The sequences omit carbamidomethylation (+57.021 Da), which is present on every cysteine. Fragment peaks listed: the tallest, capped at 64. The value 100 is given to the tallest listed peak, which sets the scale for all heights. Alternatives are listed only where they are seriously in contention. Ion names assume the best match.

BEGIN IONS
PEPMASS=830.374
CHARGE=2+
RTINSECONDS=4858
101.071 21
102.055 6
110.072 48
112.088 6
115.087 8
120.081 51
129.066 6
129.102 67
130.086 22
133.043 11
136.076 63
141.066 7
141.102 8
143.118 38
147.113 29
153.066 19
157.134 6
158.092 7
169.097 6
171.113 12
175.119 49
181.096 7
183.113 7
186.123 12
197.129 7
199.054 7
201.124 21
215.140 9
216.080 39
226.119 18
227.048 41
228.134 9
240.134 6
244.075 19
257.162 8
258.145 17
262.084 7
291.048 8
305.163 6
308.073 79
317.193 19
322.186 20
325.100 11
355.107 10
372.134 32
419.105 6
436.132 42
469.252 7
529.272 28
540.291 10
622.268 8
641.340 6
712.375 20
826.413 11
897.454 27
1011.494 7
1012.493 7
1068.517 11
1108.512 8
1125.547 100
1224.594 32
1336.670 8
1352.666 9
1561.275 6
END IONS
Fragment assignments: y1 +R 175.119; y2 +F 322.186; y3 +F 469.252; y4 +A 540.291; y5 +T 641.340; y6 +A 712.375; y7 +N 826.413; y8 +A 897.454; y9 +N 1011.494; y10 +G 1068.517; y11 +G 1125.547; y12 +V 1224.594; y13 +Q 1352.666; b2 +CM[+15.9949] 308.073; b3 +Q 436.132; y1-NH3 158.092; y2-NH3 305.163; y11-NH3 1108.512; b2-CH4SO 244.075; b3-CH4SO 372.134; b3-NH3 419.105; a1 133.043; internal-QV 228.134; immonium Q 101.071; immonium R-NH3 112.088; immonium F 120.081; y9 13C 1012.493
Putative peptide: CM[+15.9949]QVGGNANATAFFR, 0.99
Chemical formula: C69H106N22O22S2
Calculated monoisotopic mass: 1658.7293 Da
Matched intensity: 49%
Cleavages seen: 13 of 14
Protein: ADP-ribosylation factor GTPase-activating protein 2 (ARFGAP2, Q8N6H7)
Residues: 79-93
Taxon: Homo sapiens

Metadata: The sample was taken from Homo sapiens. Sample details: material: primary fibroblasts; treatment: interleukin 1-beta; extract: cytoplasmic fraction; method: Q Exactive, data-dependent, label-free. Cleavage enzyme: trypsin. How were the ions fragmented? By HCD.